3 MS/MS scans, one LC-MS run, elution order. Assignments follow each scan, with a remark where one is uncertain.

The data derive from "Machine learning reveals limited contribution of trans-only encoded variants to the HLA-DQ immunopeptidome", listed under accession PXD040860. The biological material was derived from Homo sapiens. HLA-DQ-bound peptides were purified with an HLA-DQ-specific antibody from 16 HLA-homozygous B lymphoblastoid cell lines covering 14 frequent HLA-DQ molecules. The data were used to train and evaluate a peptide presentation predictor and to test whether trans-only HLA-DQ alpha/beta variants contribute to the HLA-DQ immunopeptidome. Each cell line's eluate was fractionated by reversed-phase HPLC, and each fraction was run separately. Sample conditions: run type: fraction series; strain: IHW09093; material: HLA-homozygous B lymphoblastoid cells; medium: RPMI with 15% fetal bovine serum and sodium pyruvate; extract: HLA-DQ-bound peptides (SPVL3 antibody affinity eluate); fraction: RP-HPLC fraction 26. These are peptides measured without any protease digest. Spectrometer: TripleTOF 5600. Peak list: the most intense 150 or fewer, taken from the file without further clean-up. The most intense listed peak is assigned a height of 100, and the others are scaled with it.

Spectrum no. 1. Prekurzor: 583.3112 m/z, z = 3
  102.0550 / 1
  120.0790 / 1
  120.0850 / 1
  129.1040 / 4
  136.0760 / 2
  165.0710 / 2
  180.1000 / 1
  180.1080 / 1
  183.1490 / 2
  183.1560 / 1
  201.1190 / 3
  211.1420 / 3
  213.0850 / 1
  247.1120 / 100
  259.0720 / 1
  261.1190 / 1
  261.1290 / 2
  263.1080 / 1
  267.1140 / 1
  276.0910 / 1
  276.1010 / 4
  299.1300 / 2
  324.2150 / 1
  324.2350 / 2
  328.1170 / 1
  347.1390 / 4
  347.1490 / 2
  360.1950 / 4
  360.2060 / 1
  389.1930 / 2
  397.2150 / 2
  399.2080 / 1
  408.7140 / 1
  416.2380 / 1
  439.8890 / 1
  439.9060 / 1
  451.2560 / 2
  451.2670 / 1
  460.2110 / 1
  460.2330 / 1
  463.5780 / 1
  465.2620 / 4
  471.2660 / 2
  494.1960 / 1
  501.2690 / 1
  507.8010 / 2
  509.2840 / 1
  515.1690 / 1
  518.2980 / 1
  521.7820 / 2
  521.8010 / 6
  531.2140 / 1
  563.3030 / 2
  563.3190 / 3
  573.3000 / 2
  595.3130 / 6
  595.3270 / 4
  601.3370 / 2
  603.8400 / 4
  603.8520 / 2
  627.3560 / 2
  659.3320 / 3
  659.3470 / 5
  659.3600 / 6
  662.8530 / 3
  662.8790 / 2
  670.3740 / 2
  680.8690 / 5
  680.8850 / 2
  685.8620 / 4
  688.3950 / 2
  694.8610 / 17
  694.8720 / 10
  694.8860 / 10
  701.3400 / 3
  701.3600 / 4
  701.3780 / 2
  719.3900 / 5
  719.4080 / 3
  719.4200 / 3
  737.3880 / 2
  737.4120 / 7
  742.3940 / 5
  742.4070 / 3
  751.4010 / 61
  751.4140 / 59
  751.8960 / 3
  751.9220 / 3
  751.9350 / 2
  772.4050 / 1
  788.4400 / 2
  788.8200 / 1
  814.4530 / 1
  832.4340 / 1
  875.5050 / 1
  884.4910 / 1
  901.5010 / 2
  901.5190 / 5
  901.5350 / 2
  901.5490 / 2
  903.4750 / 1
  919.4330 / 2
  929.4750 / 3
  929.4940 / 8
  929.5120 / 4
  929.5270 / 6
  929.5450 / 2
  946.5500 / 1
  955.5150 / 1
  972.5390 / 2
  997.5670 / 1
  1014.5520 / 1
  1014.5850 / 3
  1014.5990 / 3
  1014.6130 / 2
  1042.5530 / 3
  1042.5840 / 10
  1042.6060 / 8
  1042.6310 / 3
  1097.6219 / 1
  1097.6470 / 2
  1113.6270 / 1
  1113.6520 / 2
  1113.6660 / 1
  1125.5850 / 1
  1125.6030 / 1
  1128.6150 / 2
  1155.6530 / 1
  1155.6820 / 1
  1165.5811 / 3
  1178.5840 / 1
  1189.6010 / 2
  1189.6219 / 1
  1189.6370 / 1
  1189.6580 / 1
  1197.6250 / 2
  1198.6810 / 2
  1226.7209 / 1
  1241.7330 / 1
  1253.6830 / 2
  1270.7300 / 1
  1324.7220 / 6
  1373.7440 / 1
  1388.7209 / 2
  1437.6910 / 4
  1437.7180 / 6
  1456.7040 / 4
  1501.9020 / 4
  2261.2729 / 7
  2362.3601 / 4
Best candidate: KMRMATPLLM(ox)QALPM (0.99)
Modified residues: oxidation on M10 | Precursor error: +5.8 ppm | Matched intensity: 43% | Species: Homo sapiens
Fragment assignments: 247.1120 y2 +PM; 360.1950 y3 +L; 416.2380 b3 +KMR; 408.7140 b7^2; 929.5120 b8 +L; 465.2620 b8^2; 1042.5840 b9 +L; 521.8010 b9^2; 1189.6370 b10 +M(ox); 595.3130 b10^2; 659.3470 b11^2 +Q; 1388.7209 b12 +A; 694.8610 b12^2; 751.4010 b13^2 +L; 701.3600 b6-H2O; 1253.6830 b11-CH4SO; 1324.7220 b12-CH4SO; 685.8620 b12-H2O^2; 742.4070 b13-H2O^2; 1014.5990 a9; 183.1490 internal PL-CO; 211.1420 internal PL; 261.1290 internal LM(ox); 276.1010 internal M(ox)Q; 347.1390 internal M(ox)QA; 460.2330 internal RMAT; 471.2660 internal PLLM(ox); 751.8960 b13^2 13C

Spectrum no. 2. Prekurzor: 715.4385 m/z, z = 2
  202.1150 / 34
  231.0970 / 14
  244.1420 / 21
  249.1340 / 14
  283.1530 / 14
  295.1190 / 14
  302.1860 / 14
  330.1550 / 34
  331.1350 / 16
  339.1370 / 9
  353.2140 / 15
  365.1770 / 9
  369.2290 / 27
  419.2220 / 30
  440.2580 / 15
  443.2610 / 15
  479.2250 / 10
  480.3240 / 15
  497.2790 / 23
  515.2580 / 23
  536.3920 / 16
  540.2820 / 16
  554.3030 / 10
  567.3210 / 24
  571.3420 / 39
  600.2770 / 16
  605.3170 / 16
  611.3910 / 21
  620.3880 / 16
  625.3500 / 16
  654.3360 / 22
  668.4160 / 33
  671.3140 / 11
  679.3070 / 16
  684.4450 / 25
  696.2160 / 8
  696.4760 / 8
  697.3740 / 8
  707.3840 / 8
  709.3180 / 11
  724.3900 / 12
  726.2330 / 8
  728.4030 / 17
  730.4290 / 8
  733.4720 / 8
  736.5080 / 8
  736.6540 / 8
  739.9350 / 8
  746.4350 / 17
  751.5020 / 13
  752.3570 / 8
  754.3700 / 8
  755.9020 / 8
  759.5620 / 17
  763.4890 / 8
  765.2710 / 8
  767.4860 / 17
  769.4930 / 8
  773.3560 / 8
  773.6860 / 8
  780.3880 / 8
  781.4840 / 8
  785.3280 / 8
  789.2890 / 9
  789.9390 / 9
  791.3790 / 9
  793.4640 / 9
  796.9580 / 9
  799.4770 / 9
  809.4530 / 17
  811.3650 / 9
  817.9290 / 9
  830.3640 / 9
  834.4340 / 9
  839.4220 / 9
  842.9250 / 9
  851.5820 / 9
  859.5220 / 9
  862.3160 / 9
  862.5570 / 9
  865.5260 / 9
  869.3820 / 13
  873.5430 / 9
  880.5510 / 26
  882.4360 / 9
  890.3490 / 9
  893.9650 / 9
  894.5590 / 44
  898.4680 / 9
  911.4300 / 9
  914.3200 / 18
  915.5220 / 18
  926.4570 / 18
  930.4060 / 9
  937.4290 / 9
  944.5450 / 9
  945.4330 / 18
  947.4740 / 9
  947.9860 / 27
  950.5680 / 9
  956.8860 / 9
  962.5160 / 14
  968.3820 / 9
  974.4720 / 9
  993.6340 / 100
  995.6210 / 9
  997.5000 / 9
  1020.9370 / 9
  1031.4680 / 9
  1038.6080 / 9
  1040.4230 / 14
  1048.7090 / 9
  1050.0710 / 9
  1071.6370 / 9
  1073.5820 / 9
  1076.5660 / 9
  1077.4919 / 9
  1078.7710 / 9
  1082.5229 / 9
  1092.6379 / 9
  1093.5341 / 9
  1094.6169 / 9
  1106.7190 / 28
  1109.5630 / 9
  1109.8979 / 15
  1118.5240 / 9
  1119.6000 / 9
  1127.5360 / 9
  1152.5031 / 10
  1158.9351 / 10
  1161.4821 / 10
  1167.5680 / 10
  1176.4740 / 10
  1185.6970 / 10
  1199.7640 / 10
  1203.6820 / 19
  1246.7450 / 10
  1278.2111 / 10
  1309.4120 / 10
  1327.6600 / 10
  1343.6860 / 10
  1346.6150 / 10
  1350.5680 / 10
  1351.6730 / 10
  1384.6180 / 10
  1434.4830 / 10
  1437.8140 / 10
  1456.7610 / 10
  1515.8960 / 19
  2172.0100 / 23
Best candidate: IIKSELPLVIGTF (0.90)
Modified residues: none | Precursor error: +2.3 ppm | Matched intensity: 16% | Species: Homo sapiens
Fragment assignments: 746.4350 y7; 859.5220 y8 +L; 1203.6820 y11 +KSE; 571.3420 b5; 781.4840 b7 +LP; 894.5590 b8 +L; 993.6340 b9 +V; 1106.7190 b10 +I; 419.2220 y4-H2O; 1185.6970 y11-H2O; 1246.7450 b12-H2O

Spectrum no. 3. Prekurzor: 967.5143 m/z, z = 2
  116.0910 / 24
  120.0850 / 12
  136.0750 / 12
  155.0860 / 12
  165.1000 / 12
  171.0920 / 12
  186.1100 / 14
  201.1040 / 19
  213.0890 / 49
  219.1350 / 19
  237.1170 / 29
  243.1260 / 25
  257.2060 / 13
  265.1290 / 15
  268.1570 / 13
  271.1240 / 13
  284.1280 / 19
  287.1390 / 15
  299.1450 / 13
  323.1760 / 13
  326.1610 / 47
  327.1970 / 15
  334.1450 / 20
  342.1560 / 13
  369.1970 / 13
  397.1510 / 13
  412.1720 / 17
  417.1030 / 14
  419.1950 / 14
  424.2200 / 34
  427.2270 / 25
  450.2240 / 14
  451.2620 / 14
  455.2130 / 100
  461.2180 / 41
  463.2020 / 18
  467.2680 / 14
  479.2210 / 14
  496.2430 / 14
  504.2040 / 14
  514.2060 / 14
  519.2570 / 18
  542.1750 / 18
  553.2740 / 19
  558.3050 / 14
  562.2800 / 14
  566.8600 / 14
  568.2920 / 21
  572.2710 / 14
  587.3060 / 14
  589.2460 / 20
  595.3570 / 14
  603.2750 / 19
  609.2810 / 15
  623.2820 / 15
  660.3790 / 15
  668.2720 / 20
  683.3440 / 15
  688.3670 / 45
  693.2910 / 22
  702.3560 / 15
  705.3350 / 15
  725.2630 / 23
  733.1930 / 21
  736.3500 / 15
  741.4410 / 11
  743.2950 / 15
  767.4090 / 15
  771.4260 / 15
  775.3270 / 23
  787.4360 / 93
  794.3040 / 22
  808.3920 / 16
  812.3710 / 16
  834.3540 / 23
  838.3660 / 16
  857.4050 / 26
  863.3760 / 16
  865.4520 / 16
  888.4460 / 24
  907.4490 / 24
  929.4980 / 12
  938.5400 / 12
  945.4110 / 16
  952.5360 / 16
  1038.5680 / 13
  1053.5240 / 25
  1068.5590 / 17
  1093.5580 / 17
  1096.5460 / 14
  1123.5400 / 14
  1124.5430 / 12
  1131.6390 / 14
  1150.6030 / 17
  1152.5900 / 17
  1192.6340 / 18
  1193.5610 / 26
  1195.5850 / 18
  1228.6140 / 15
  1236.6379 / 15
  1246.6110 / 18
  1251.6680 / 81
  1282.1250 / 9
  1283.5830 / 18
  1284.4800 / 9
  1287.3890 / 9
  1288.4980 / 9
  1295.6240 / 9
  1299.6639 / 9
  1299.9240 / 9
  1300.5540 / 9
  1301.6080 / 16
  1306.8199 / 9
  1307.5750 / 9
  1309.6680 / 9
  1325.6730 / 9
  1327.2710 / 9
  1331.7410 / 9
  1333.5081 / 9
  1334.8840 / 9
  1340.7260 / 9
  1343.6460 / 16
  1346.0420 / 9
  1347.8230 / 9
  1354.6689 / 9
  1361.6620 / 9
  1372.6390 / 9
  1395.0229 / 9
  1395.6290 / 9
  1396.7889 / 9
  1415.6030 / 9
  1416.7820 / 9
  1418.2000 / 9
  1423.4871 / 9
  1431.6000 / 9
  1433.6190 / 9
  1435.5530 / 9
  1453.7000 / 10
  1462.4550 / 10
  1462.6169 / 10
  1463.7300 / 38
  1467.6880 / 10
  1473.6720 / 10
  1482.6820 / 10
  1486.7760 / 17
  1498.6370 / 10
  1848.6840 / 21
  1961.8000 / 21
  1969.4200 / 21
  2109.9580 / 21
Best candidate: no reliable match